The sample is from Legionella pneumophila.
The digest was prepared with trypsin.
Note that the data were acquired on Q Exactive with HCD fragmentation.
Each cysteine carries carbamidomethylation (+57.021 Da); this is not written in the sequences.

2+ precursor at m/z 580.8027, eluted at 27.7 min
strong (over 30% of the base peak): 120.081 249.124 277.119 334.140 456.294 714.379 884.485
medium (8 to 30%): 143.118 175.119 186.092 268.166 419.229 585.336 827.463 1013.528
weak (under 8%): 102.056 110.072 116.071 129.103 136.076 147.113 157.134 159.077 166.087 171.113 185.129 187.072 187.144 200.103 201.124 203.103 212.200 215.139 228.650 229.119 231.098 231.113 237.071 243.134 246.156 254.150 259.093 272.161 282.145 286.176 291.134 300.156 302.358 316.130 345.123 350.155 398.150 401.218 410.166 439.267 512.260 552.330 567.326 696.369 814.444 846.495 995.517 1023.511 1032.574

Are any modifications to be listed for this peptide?
The answer is no.

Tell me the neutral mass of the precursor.
1159.591 Da, found by subtracting 1.00728 from the m/z and multiplying the difference by 2.

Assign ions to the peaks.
{"175.119": "y(1) +R", "246.156": "y(2) +A", "456.294": "y(4) +PL", "585.336": "y(5) +E", "714.379": "y(6) +E", "827.463": "y(7) +I", "884.485": "y(8) +G", "1013.528": "y(9) +E", "277.119": "b(2) +FE", "334.140": "b(3) +G", "439.267": "y(4)-NH3", "567.326": "y(5)-H2O", "696.369": "y(6)-H2O", "995.517": "y(9)-H2O", "316.130": "b(3)-H2O", "249.124": "a(2)", "143.118": "internal-GI-CO", "157.134": "internal-LA-CO", "159.077": "internal-EG-CO", "171.113": "internal-GI", "185.129": "internal-LA", "187.072": "internal-EG", "215.139": "internal-IE-CO", "231.098": "internal-EE-CO", "243.134": "internal-IE", "259.093": "internal-EE", "282.145": "internal-EGI-H2O", "300.156": "internal-EGI", "102.056": "Imm-E", "120.081": "Imm-F"}

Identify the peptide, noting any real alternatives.
FEGIEEPLAR, probability 0.99

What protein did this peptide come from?
Acyl-coenzyme A dehydrogenase (yafH, A0A378K5Q8), residues 414 to 423 (shared; other genes: 5).